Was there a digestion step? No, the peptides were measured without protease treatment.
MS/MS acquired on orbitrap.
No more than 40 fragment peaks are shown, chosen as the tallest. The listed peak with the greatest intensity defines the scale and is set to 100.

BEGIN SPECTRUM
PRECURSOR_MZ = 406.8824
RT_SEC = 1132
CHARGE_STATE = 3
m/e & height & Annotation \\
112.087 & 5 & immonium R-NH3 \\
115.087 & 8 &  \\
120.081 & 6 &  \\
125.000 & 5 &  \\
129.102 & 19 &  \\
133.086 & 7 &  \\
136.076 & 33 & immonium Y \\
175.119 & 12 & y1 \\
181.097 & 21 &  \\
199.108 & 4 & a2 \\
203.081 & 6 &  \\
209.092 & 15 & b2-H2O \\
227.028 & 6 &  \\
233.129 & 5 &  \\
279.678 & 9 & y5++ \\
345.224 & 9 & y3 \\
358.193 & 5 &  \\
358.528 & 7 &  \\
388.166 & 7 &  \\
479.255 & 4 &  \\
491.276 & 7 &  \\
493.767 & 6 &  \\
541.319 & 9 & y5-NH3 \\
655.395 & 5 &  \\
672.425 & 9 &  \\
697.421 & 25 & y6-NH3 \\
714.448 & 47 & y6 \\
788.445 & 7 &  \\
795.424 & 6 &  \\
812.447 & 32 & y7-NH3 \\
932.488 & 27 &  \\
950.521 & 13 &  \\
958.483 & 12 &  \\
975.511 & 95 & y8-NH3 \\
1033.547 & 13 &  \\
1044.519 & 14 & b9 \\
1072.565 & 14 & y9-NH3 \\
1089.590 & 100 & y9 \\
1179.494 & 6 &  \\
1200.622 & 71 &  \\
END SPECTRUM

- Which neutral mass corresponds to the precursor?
  1217.625 Da; that is (m/z − 1.00728) times 3.

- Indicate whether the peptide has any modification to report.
  Nope.

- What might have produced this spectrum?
    EPYDRGRLGR [firm, 99%]

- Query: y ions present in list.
  y1, y3, y5, y6 and y9.